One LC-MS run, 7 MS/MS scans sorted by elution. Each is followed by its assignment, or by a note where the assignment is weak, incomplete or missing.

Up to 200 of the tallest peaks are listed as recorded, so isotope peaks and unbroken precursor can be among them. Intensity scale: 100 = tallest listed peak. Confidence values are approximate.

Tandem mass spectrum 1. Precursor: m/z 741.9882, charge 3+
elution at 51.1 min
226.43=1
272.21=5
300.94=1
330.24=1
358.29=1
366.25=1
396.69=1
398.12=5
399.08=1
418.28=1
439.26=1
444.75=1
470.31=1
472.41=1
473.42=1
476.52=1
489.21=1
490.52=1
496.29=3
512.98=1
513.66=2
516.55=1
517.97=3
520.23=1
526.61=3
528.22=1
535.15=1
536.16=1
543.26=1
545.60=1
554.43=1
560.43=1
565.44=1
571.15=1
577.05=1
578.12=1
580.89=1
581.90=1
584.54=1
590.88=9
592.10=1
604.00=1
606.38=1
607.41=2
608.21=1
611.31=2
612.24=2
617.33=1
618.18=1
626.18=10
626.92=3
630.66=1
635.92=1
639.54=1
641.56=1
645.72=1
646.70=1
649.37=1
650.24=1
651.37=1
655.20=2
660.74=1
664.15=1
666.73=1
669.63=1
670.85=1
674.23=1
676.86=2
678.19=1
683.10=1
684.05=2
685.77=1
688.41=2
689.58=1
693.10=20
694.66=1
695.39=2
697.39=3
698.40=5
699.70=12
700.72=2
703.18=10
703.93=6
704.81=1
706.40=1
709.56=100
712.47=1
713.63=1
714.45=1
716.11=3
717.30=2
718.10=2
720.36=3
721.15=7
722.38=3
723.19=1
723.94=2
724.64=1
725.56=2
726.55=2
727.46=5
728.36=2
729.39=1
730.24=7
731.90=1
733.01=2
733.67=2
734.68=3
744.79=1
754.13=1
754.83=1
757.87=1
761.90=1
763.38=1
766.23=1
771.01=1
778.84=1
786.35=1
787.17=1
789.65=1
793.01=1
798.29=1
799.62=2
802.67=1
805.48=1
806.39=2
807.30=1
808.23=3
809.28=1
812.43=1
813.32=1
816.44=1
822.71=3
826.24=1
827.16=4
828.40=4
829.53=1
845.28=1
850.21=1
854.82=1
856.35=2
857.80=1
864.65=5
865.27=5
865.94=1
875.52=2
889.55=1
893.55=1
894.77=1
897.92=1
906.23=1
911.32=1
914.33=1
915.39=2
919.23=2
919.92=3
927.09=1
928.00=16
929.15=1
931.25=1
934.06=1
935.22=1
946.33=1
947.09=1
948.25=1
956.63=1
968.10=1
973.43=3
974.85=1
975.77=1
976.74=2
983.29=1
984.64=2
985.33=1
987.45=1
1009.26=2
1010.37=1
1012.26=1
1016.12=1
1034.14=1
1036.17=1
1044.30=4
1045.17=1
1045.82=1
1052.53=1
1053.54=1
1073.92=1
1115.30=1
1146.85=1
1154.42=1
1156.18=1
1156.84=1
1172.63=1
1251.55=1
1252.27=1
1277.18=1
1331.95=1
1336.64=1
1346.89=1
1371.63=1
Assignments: 272.21 y2 | 496.29 y4 | 973.43 y8 | 1044.30 y9 | 828.40 b5 | 915.39 b6 | 626.18 b9++ | 699.70 b10++ | 398.12 y4-H3PO4 | 808.23 y7-H2O | 875.52 y8-H3PO4 | 928.00 b15-H3PO4++ | 590.88 b8++ or y15+++ | 709.56 parent-H3PO4+++ | 399.08 y4-H3PO4 iso1 | 809.28 y7-H2O iso1 | 829.53 b5 iso1 | 1045.17 y9 iso1
Proposed peptides:
1. (+229.16)-QPEDESHQAFSQN(+0.98)GS(+79.97)PR (fairly confident, 90%)
Theoretical neutral mass: 2222.9433 Da; Order not shown by the fragments: Q1-E5, H7-Q8, S11-N13, G14-S15, P16-R17

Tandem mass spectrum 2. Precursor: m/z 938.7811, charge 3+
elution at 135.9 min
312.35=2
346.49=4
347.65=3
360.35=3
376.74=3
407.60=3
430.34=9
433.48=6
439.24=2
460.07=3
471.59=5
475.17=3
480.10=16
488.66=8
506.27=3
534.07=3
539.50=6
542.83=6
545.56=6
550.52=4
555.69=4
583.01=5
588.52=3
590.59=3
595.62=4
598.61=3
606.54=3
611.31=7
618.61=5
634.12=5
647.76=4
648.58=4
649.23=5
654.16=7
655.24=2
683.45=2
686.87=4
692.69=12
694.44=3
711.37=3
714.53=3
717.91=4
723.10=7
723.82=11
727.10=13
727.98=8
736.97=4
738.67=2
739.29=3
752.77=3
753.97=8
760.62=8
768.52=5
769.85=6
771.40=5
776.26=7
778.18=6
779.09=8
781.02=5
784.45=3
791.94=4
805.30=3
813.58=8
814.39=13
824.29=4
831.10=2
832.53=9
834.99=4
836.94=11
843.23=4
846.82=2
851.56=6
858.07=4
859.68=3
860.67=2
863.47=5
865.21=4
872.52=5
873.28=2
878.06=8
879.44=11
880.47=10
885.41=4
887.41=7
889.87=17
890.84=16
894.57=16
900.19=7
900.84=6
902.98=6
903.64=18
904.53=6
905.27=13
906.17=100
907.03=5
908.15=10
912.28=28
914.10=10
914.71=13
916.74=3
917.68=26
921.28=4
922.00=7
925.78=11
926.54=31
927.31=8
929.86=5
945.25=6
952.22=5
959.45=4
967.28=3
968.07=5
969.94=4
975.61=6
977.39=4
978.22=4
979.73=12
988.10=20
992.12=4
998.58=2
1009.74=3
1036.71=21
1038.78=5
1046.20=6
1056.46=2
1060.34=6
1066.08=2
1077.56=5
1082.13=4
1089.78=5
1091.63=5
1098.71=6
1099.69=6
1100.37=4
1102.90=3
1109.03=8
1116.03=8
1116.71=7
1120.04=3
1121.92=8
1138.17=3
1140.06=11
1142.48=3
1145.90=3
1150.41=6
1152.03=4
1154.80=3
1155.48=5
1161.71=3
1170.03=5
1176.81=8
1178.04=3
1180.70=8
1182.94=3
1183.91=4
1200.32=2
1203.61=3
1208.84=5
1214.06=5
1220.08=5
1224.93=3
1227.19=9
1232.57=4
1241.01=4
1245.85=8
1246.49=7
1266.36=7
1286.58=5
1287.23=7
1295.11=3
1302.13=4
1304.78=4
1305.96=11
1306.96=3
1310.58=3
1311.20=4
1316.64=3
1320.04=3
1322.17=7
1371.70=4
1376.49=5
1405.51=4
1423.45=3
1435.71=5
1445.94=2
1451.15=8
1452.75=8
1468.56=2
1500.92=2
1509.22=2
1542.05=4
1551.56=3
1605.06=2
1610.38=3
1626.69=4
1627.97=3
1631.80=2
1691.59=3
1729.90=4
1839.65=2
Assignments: 475.17 y4 | 814.39 y7 | 1056.46 y9 | 1286.58 y11 | 1176.81 b10 | 879.44 b15++ | 727.10 y6 or y13-H2O++ | 906.17 parent-H3PO4+++
Proposed peptides:
1. (+229.16)-GLYAAATVISS(+79.97)PSTEELSHDQGDR as its M+1 isotope (tentative, 40%)
2. (+229.16)-GLYAAATVISSPS(+79.97)TEELSHDQGDR as its M+1 isotope (doubtful, 25%)
The fragments leave the site open.

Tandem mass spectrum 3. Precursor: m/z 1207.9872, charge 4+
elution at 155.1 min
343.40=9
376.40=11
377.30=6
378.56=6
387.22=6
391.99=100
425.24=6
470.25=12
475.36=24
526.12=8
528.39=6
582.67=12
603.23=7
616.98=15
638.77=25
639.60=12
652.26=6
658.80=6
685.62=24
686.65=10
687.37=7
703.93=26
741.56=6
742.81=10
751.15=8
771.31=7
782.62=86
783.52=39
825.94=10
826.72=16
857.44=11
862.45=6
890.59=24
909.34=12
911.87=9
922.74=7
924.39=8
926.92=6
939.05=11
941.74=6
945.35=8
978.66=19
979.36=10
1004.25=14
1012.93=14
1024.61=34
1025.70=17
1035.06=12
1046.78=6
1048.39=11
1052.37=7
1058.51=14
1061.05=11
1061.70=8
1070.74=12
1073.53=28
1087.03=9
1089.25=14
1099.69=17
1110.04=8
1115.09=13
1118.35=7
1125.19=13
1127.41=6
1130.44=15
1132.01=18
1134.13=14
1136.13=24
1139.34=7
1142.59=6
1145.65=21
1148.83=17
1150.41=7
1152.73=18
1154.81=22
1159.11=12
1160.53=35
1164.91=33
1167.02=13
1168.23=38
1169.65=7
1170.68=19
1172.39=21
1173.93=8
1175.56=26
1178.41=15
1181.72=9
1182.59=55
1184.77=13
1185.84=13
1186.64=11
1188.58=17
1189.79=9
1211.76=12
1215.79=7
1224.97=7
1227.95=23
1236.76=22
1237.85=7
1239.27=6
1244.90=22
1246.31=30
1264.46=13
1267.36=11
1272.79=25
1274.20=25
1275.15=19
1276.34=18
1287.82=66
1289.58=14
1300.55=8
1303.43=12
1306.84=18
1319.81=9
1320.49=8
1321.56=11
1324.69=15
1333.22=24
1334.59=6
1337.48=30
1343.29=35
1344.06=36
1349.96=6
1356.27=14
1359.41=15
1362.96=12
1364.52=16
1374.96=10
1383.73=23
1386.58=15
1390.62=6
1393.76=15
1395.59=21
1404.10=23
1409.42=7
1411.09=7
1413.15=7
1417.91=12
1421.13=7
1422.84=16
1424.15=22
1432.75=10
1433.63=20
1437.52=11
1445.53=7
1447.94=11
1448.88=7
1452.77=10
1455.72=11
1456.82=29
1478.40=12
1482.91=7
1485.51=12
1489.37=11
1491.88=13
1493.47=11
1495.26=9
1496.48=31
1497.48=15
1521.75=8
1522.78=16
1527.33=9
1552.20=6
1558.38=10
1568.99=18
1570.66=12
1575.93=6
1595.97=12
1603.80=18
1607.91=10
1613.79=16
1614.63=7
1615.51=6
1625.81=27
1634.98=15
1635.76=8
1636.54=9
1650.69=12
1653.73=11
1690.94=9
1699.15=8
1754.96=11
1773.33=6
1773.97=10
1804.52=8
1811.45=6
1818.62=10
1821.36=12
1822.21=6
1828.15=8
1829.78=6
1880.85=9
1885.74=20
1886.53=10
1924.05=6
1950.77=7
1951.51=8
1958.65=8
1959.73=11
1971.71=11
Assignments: 376.40 y1 | 475.36 y2 | 685.62 y4 | 782.62 y5 | 391.99 y5++ | 1058.51 y7 | 1287.82 y19++ | 703.93 b8++ | 1521.75 b9 | 1650.69 b10 | 825.94 b10++ | 1127.41 b15++ | 1333.22 b18++ | 1390.62 b19++ | 1699.15 b24++ | 1821.36 b26++ | 1885.74 b27++ | 1169.65 y8-H2O | 1239.27 y19-H3PO4++ | 890.59 b11++ or a4 | 686.65 y4 iso1 | 783.52 y5 iso1
Proposed peptides:
1. (+229.16)-K(+229.16)EDSDEDEDEEDEDDS(+79.97)DEDEDDEEEDEFEPPIVK(+229.16) as its M+1 isotope (fairly confident, 85%)
Theoretical neutral mass: 4826.9231 Da; Order not shown by the fragments: K1-E8, E11-D15, S16-E18, E20-E24, E25-D26, F28-E29, P31-I32

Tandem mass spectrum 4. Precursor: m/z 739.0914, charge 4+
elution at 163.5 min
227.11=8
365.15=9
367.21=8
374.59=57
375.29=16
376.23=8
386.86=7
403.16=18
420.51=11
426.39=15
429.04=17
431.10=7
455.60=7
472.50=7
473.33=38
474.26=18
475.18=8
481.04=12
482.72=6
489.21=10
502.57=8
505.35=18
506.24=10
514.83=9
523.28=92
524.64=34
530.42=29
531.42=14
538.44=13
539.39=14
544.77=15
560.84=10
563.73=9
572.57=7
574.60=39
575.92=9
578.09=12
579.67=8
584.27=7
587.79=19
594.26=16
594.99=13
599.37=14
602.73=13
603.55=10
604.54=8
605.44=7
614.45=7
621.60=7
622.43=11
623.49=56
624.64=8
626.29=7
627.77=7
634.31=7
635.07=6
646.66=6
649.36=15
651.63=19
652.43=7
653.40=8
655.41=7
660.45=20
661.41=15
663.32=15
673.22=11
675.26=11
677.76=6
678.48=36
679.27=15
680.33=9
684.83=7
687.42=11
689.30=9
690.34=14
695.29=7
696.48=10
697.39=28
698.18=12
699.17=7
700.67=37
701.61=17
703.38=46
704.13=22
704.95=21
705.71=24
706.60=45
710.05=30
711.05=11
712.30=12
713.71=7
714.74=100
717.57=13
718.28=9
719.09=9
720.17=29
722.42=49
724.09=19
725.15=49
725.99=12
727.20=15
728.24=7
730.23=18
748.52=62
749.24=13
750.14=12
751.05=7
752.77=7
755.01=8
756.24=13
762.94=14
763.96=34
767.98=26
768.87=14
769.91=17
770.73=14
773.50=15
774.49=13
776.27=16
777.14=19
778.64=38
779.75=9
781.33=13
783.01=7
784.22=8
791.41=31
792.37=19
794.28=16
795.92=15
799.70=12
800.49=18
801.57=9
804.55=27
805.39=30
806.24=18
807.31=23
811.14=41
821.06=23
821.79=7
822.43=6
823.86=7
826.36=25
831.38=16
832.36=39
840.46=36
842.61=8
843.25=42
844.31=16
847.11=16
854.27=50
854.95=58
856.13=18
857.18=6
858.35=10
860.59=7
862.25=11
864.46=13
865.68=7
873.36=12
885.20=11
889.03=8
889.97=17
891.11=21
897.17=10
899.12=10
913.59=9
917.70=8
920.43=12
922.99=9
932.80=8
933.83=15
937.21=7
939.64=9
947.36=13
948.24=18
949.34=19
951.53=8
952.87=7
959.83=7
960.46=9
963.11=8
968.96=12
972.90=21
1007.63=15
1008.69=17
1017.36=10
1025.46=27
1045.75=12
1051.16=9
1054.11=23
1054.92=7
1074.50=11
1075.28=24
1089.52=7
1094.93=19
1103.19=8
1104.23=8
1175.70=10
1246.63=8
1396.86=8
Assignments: 426.39 y4 | 523.28 y5 | 594.26 y6 | 748.52 y8 | 805.39 y9 | 854.27 y19++ | 889.97 y20++ | 947.36 y21++ | 678.48 b4 | 791.41 b5 | 1074.50 b19++ | 634.31 y7-NH3 | 860.59 b6-H3PO4 | 811.14 b14-H3PO4++ | 1054.11 b20-H3PO4++ | 714.74 parent-H3PO4++++ | 792.37 b5 iso1 | 806.24 y9 iso1
Proposed peptides:
1. (+229.16)-STLFLS(+79.97)TDAGDEDGGDSGLGPGAPPGPR as its M+1 isotope (leaning, 75%)
2. (+229.16)-STLFLST(+79.97)DAGDEDGGDSGLGPGAPPGPR as its M+1 isotope (doubtful, 20%)
The fragments leave the site open.

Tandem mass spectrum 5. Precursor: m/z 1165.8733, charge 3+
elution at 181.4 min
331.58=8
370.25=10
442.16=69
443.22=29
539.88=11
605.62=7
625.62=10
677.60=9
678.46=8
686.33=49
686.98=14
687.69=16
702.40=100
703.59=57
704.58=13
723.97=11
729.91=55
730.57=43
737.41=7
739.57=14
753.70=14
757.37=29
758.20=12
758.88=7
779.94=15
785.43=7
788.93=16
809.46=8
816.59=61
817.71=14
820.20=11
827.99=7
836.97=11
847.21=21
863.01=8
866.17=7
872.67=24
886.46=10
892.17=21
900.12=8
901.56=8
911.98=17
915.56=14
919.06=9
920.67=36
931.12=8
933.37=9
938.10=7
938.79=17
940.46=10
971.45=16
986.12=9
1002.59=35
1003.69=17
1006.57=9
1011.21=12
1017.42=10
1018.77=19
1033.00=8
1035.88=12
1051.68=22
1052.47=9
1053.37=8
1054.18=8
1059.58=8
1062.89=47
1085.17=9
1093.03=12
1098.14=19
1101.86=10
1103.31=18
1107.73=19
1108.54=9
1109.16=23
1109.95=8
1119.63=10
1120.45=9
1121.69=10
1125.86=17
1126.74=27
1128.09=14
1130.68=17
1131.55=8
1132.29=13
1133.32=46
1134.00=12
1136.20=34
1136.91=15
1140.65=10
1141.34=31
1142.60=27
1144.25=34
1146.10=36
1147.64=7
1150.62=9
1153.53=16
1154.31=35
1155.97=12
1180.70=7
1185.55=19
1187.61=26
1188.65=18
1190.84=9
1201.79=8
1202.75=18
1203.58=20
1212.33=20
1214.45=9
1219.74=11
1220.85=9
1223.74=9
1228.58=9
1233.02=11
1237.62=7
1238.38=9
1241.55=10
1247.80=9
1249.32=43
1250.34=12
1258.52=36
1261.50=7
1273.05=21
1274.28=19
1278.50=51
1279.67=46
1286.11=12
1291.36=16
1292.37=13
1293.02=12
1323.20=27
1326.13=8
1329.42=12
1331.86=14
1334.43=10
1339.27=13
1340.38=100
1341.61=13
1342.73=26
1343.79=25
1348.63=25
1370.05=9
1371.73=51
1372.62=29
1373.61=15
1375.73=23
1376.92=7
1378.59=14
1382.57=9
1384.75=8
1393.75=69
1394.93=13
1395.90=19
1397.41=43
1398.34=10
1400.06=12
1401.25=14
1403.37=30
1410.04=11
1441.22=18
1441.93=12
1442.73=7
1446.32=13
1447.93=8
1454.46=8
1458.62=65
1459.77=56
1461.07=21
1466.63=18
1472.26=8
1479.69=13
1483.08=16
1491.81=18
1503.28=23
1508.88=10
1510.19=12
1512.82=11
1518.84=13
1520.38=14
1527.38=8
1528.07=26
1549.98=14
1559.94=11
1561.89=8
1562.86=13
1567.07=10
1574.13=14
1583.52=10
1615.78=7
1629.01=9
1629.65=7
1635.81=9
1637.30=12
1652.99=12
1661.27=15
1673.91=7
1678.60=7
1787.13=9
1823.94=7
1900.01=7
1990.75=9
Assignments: 442.16 y4 | 702.40 y6 | 816.59 y7 | 1002.59 y8 | 1130.68 y9 | 1187.61 y10 | 1371.73 y12 | 686.33 y12++ | 1458.62 y13 | 729.91 y13++ | 836.97 y15++ | 901.56 y16++ | 1051.68 y19++ | 1109.16 y20++ | 1278.50 b9 | 1393.75 b10 | 911.98 b14++ | 1062.89 b17++ | 1154.31 b19++ | 1340.38 b22++ | 1397.41 b23++ | 827.99 y15-H2O++ | 1147.64 b8-H2O | 1180.70 b9-H3PO4 | 1261.50 b9-NH3 | 863.01 b14-H3PO4++ | 920.67 b15-H3PO4++ | 1291.36 b22-H3PO4++ | 1133.32 parent-H3PO4+++ | 703.59 y6 iso1 | 817.71 y7 iso1 | 1003.69 y8 iso1 | 1131.55 y9 iso1 | 1188.65 y10 iso1 | 1279.67 b9 iso1 | 1372.62 y12 iso1 | 1394.93 b10 iso1 | 1459.77 y13 iso1
Proposed peptides:
1. (+229.16)-TPSQQS(+79.97)NILDN(+0.98)GQEDVSPSGQWNPYPLGR as its M+1 isotope (leaning, 75%)
2. (+229.16)-TPSQQS(+79.97)NILDNGQ(+0.98)EDVSPSGQWNPYPLGR as its M+1 isotope (doubtful, 5%)
3. (+229.16)-TPSQQS(+79.97)N(+0.98)ILDNGQEDVSPSGQWNPYPLGR as its M+1 isotope (doubtful, 5%)

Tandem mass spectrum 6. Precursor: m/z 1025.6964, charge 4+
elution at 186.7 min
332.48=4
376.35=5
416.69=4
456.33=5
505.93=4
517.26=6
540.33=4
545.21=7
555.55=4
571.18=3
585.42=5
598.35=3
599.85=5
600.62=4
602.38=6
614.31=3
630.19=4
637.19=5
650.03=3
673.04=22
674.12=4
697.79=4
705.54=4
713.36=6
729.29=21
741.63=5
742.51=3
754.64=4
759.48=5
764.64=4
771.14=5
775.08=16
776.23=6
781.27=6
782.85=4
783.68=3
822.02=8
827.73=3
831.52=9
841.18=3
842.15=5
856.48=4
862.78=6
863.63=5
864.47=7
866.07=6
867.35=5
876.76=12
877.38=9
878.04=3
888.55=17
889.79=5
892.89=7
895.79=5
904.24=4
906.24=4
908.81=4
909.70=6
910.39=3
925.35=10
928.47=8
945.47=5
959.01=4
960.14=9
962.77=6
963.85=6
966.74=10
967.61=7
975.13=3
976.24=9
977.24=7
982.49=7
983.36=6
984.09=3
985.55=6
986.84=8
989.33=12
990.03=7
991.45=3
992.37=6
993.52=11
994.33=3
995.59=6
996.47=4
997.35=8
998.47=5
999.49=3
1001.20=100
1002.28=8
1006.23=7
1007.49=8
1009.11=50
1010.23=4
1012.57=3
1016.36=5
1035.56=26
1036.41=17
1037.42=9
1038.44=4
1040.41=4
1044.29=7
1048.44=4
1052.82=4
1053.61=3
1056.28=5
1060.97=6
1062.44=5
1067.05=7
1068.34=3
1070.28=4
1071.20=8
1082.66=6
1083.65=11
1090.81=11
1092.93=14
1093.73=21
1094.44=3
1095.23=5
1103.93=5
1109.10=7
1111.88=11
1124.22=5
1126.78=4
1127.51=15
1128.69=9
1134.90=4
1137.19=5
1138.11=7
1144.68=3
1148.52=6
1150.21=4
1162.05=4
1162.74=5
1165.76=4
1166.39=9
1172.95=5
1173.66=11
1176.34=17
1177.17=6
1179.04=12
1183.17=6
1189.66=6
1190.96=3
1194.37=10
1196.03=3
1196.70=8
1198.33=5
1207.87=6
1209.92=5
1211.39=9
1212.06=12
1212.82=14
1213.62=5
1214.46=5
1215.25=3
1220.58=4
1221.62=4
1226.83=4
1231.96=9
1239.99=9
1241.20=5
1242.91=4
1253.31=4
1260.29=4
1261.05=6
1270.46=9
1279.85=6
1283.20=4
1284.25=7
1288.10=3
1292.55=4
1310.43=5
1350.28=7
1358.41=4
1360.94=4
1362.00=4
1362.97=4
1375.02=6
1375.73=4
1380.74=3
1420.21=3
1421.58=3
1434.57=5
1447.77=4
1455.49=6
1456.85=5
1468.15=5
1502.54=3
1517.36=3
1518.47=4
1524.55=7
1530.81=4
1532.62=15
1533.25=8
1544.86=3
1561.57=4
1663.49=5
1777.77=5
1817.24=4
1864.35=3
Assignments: 456.33 y4 | 585.42 y5 | 1127.51 y10 | 876.76 y18++ | 960.14 y19++ | 673.04 y20+++ | 1092.93 y22++ | 1176.34 y23++ | 1239.99 y24++ | 1532.62 y29++ | 545.21 b3 | 888.55 b6 | 1035.56 b7 | 1375.73 b10 | 1083.65 y22-H2O++ | 1173.66 b19-H3PO4++ | 1270.46 b21-H2O++ | 1001.20 parent-H3PO4++++ | 1036.41 b7 iso1 | 1128.69 y10 iso1
Proposed peptides:
1. (+229.16)-DSLDDLFPNEDEQS(+79.97)PAPS(+79.97)PGGGDVAAQHGGYEIPAR as its M+2 isotope (tentative, 60%)
2. (+229.16)-DSLDDLFPN(+0.98)EDEQS(+79.97)PAPS(+79.97)PGGGDVAAQHGGYEIPAR as its M+1 isotope (doubtful, 15%)
3. (+229.16)-DSLDDLFPNEDEQS(+79.97)PAPS(+79.97)PGGGDVAAQ(+0.98)HGGYEIPAR as its M+1 isotope (doubtful, 10%)
Either deamidation, or the instrument picked a heavier isotope.

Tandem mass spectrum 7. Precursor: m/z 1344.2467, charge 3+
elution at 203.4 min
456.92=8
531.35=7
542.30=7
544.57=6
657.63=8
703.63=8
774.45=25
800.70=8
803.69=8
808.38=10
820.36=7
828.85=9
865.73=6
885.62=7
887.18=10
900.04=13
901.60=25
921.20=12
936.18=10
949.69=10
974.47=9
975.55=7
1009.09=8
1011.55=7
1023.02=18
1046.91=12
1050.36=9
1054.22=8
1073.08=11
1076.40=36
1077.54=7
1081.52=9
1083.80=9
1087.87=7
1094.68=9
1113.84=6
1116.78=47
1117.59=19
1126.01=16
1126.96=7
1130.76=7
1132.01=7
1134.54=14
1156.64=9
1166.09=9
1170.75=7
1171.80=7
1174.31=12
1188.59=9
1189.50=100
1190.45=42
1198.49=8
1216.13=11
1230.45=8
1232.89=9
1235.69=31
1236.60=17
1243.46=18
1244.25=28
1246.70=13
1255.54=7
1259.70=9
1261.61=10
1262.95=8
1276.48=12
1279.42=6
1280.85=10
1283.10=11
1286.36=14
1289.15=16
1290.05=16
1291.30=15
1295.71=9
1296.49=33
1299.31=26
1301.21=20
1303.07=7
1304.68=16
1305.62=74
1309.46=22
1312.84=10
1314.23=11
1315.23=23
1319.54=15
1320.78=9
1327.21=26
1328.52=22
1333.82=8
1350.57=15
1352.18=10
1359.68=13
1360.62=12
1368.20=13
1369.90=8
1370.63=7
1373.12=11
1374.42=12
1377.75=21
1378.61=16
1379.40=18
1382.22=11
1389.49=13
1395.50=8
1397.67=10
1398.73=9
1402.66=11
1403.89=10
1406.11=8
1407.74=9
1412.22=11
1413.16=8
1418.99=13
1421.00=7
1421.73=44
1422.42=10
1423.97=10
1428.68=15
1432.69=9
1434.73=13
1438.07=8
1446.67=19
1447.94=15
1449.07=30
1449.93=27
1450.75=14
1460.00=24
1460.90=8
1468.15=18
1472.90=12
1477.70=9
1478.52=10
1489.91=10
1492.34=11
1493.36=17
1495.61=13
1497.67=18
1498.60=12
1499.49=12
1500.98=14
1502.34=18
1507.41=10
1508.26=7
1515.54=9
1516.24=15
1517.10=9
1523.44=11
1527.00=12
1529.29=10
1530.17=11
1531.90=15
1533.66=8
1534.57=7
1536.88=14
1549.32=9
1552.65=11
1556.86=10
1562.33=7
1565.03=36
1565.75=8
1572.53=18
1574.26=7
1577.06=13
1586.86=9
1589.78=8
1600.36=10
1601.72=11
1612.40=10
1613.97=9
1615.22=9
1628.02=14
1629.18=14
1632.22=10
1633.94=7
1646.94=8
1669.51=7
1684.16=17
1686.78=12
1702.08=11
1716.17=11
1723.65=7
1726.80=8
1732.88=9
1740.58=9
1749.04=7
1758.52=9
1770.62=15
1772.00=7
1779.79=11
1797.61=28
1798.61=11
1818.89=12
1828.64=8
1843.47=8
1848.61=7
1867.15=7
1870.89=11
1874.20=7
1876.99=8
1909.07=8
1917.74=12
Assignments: 774.45 y6 | 974.47 y8 | 1134.54 y9 | 1235.69 y10 | 1350.57 y11 | 1497.67 y12 | 1770.62 y15 | 1009.09 y17++ | 1116.78 y19++ | 1327.21 y23++ | 1477.70 y26++ | 1076.40 b7 | 1189.50 b8 | 1276.48 b9 | 1130.76 b18++ | 1174.31 b19++ | 1446.67 b11-H3PO4 | 1779.79 b14-H2O | 1523.44 b26-H3PO4++ | 1377.75 y24++ or b10 | 975.55 y8 iso1 | 1077.54 b7 iso1 | 1190.45 b8 iso1 | 1236.60 y10 iso1 | 1498.60 y12 iso1
Proposed peptides:
1. (+229.16)-SQEDEEEISTS(+79.97)PGVSEFVSDAFDTC(+57.02)SLNQEDLR as its M+1 isotope (leaning, 70%)
2. (+229.16)-SQEDEEEISTSPGVS(+79.97)EFVSDAFDTC(+57.02)SLNQEDLR as its M+1 isotope (doubtful, 10%)
3. (+229.16)-SQEDEEEISTSPGVSEFVS(+79.97)DAFDTC(+57.02)SLNQEDLR as its M+1 isotope (doubtful, 5%)
The fragments leave the site open.

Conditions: Sample from Mus musculus. Sample details: material: striatum; treatment: L-DOPA; extract: phosphopeptide enrichment (Fe-NTA). Proteolysis was carried out with trypsin. Acquisition: CID on Orbitrap Fusion. Fragment tolerance: 0.5 m/z.